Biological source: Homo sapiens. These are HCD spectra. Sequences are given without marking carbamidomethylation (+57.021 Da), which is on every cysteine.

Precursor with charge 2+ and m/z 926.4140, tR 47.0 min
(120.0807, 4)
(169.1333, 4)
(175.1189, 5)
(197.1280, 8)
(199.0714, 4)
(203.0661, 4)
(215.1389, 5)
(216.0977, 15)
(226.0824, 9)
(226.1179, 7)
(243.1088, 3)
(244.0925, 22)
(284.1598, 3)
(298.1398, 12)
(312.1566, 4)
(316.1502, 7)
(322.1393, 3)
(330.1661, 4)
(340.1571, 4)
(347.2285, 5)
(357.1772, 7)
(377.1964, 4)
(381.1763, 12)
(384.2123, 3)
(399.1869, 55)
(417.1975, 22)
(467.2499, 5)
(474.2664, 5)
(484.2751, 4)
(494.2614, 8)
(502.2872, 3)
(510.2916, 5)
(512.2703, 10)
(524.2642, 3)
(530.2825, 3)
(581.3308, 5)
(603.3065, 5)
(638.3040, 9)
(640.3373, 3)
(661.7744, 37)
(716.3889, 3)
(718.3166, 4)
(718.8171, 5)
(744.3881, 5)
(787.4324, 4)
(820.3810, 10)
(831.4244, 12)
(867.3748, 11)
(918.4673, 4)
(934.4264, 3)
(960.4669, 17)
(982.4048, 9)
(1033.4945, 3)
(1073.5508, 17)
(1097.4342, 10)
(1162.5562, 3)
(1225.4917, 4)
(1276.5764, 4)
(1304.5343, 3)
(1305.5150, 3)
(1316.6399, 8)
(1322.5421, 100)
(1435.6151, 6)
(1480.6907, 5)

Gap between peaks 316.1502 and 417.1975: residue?
The distance between the peaks is 101.0473, which fits the residue mass of threonine (T), 101.0477.

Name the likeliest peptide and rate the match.
DSITLPQDDNDNFAMR
Confidence in the match: 0.99

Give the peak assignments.
  1322.5421 y11
  399.1869 b4-H2O
  661.7744 y11++
  417.1975 b4
  244.0925 internal QD
  216.0977 internal QD-CO
  298.1398 b3-H2O
  867.3748 y7
  512.2703 b5-H2O
  1097.4342 y9
  638.3040 y5
  982.4048 y8
  197.1280 internal IT-H2O
  316.1502 b3
  226.1179 internal PQ
  1435.6151 y12
  215.1389 internal IT
  718.8171 y12++ M+1
  175.1189 y1
  718.3166 y12++
  203.0661 b2
  377.1964 y3
  1225.4917 y10
  120.0807 Imm-F
  524.2642 y4
  1305.5150 y11-NH3
  530.2825 b5
  502.2872 a5
  1304.5343 y11-H2O

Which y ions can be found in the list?
y1, y3, y4, y5, y7, y8, y9, y10, y11 and y12.

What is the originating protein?
FAD-dependent oxidoreductase domain-containing protein 2 (FOXRED2, Q8IWF2), residues 314 to 329.